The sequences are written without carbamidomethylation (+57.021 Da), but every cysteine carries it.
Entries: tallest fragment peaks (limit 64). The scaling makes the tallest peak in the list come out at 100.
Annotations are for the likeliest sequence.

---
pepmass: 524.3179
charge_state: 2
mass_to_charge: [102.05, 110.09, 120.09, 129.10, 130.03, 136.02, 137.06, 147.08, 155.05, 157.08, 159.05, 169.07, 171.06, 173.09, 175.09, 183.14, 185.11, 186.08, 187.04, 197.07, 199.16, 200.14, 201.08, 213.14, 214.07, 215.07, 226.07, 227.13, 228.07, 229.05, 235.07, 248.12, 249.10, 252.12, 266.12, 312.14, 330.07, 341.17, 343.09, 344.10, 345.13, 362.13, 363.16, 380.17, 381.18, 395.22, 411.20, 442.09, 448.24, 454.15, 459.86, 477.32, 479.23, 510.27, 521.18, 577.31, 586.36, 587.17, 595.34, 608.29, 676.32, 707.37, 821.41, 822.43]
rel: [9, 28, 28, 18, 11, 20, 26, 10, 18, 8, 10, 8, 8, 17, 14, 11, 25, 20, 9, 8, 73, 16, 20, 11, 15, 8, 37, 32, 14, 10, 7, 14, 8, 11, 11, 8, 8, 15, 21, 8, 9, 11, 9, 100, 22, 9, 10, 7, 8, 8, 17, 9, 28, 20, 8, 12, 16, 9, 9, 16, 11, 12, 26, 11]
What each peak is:
y1: 155.05
y3: 380.17
y4: 479.23
y5: 608.29
y6: 707.37
y7: 821.41
y7(2+): 411.20
b3: 341.17
y1-18: 137.06
y2-17: 266.12
y3-18: 362.13
a2: 199.16
y3 M+1: 381.18
y7 M+1: 822.43
Suggested sequence: LLNVEVPQK(+8.01) (0.99)
Elemental formula: C41[13C]6H82N10[15N]2O14
Bond coverage: 6 of 8
Protein match: Inner centromere protein (INCENP, Q9NQS7)
Protein positions: 362-370
Protein's organism: Homo sapiens
Observed mass: 1046.621 Da

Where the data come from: Species of origin: Homo sapiens. Source instrument: Orbitrap Fusion. The fragment scans are low resolution (about ±0.5 m/z).